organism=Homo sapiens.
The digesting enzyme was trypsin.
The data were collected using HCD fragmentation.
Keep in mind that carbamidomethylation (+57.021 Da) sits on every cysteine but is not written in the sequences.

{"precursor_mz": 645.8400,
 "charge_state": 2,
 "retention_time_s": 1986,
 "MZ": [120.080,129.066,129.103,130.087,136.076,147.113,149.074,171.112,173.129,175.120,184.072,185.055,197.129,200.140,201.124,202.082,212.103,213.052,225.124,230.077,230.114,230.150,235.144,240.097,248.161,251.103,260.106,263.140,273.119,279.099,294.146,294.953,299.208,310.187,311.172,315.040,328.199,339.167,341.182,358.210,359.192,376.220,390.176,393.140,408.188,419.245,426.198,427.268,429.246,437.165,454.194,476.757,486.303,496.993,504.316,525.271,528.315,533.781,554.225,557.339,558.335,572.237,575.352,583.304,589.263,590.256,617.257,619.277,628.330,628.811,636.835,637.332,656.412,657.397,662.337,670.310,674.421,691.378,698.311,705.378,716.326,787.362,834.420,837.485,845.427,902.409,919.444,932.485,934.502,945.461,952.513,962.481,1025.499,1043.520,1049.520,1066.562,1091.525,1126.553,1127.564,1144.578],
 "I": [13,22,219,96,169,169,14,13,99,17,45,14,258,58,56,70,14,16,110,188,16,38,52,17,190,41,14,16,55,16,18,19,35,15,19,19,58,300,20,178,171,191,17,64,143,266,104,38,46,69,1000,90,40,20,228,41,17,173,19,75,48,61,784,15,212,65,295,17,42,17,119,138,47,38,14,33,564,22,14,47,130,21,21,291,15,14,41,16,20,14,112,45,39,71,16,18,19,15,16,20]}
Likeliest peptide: (pyro)-QINDYVAKQTK
Assignment confidence: very strong, 99%
Calculated monoisotopic mass: 1289.6616 Da; Error: +3.0 ppm; Intensity explained: 86%; Cleavages seen: 9 of 10; Source protein: Plasma serine protease inhibitor (SERPINA5, P05154); Position in protein: 171-181; Order not fixed by the main ion series: Q1-I2
Labelled peaks: 129.103 is y1-H2O, 130.087 is y1-NH3, 136.076 is immonium Y, 147.113 is y1, 171.112 is int. VA, 197.129 is a2, 200.140 is int. AK, 202.082 is int. ND-CO, 212.103 is int. QT-H2O, 225.124 is b2, 230.077 is int. ND, 230.114 is int. QT, 230.150 is y2-H2O, 235.144 is int. YV-CO, 248.161 is y2, 251.103 is int. DY-CO, 263.140 is int. YV, 279.099 is int. DY, 299.208 is int. VAK, 311.172 is a3, 328.199 is int. AKQ, 339.167 is b3, 358.210 is y3-H2O, 359.192 is y3-NH3, 376.220 is y3, 393.140 is int. NDY, 419.245 is y7^2, 426.198 is a4, 427.268 is int. VAKQ, 429.246 is int. AKQT, 437.165 is b4-NH3, 454.194 is b4, 476.757 is y8^2, 486.303 is y4-H2O, 504.316 is y4, 525.271 is y9-NH3^2, 533.781 is y9^2, 557.339 is y5-H2O, 575.352 is y5, 589.263 is a5, 617.257 is b5, 636.835 is precursor-H2O^2, 637.332 is precursor-NH3^2, 656.412 is y6-H2O, 657.397 is y6-NH3, 674.421 is y6, 698.311 is b6-H2O, 716.326 is b6, 787.362 is b7, 837.485 is y7, 934.502 is y8-H2O, 952.513 is y8, 1025.499 is b9-H2O, 1043.520 is b9, 1049.520 is y9-NH3, 1066.562 is y9, 1126.553 is b10-H2O, 1127.564 is b10-H2O M+1